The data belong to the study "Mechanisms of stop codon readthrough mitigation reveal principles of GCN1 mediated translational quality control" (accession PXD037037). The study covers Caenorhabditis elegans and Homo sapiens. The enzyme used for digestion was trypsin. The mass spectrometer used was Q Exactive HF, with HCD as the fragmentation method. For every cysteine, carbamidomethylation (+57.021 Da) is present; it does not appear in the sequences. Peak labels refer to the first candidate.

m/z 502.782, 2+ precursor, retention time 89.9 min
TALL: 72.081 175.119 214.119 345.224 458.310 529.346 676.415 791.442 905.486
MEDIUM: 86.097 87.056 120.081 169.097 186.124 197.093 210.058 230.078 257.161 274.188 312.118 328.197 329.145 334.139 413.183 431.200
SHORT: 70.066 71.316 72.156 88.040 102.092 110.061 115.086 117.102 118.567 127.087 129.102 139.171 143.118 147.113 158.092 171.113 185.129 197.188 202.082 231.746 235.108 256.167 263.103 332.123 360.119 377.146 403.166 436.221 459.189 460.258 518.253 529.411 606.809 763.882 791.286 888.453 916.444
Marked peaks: y1 175.119 | y2 274.188 | y3 345.224 | y4 458.310 | y5 529.346 | y6 676.415 | y7 791.442 | y8 905.486 | b2 214.119 | b3 329.145 | y1-NH3 158.092 | y2-NH3 257.161 | y3-NH3 328.197 | y8-NH3 888.453 | b2-NH3 197.093 | b3-NH3 312.118 | b4-NH3 459.189 | a2 186.124 | int. AV-CO 143.118 | int. AV 171.113 | int. AL 185.129 | int. ND-CO 202.082 | int. ND 230.078 | int. DF-CO 235.108 | int. ALA 256.167 | int. DF 263.103 | int. DFA 334.139 | int. NDF 377.146 | immonium V 72.081 | immonium L/I 86.097 | immonium N 87.056 | immonium D 88.040 | immonium F 120.081
Assignment: VNDFALAVR
Conf.: firm
Chemical formula: C45H73N13O13
Monoisotopic mass: 1003.5451 Da
Explained intensity: 84%
Cleavages seen: 8 of 8
Stretches of unproven order: none